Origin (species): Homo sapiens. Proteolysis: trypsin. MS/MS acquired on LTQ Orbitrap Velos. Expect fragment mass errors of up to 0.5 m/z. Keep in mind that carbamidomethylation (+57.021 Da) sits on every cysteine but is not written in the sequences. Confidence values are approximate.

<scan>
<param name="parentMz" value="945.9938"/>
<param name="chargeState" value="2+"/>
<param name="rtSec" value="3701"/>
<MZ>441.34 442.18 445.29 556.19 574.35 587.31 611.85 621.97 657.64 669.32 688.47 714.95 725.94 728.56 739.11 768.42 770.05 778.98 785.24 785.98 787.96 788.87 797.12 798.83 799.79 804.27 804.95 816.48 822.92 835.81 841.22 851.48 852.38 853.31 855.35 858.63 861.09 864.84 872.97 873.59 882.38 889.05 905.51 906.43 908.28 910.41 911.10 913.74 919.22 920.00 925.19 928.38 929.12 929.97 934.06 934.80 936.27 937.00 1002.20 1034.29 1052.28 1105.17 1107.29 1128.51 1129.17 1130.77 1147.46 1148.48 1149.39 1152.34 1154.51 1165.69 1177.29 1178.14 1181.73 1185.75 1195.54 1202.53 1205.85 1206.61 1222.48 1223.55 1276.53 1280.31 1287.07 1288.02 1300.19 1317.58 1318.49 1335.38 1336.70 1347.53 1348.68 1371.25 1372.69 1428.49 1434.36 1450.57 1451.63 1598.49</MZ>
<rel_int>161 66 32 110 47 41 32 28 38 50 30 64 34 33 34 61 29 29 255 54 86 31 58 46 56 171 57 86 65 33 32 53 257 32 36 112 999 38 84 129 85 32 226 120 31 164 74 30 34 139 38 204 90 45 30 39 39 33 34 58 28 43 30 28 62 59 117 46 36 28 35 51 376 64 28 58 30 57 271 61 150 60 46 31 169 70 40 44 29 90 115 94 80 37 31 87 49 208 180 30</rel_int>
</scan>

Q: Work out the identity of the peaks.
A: 556.19: y4; 669.32: y5; 768.42: y6; 841.22: b8-NH3; 861.09: y14++; 872.97: b15++; 905.51: y7; 906.43: y7 13C; 1147.46: y9; 1148.48: y9 13C; 1222.48: b11; 1223.55: b11 13C; 1276.53: y10; 1317.58: b12-H2O; 1347.53: y11; 1348.68: y11 13C; 1450.57: b13; 1451.63: b13 13C

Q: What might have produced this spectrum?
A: GLPFEAENKHVIDFFK, probability 99%

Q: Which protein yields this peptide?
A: RNA-binding protein 12 (RBM12, Q9NTZ6), residues 436 to 451.

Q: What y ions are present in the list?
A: y4, y5, y6, y7, y9, y10, y11 and y14.

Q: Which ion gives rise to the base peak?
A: Peak at m/z 861.09, assigned y14++: the last 14 residues (PFEAENKHVIDFFK), charge 2+.

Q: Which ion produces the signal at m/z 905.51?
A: mz=905.51; ion=y7; description=the last 7 residues (HVIDFFK), charge 1+